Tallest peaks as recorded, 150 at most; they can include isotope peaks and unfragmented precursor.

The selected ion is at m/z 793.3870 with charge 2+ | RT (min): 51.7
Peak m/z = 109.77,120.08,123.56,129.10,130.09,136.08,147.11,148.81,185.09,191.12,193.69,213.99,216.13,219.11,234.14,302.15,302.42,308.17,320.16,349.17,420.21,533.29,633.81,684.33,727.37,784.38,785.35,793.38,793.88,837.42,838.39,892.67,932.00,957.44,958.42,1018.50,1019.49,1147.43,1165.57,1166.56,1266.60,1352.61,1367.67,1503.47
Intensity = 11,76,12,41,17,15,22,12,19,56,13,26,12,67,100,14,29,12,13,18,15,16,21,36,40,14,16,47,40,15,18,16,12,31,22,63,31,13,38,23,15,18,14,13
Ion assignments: 120.08 imm. F; 129.10 y(1)-H2O; 130.09 y(1)-NH3; 136.08 imm. Y; 147.11 y(1); 191.12 a(2); 216.13 y(2)-H2O; 219.11 b(2); 234.14 y(2); 302.15 b(3)-H2O; 308.17 int H[Carbamidomethyl]L; 320.16 b(3); 349.17 y(3); 420.21 y(4); 533.29 y(5); 633.81 y(10)^2; 684.33 y(11)^2; 727.37 y(6); 784.38 prec-H2O^2; 793.38 prec^2; 793.88 prec^2 isotope; 837.42 y(7)-H2O; 1018.50 y(8); 1165.57 y(9); 1166.56 y(9) isotope; 1266.60 y(10); 1352.61 b(11); 1367.67 y(11)
Shortlist: {"FATTFYQH[Carbamidomethyl]LADSK": 0.90}
Mods: carbamidomethylation on H8; Chemical formula: C73H104N18O22; Calculated monoisotopic mass: 1584.7573 Da; Error: +1.4 ppm; Taxon: Homo sapiens; Stretches of unproven order: F1-A2, Y6-Q7

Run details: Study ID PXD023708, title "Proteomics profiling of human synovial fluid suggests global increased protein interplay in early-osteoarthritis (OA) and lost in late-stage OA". The sample originates from Homo sapiens. Conditions of this sample: material: synovial fluid; clinical group: knee osteoarthritis. For digestion, trypsin was used. The peptide ions were fragmented by HCD; the mass spectrometer was Q Exactive HF-X.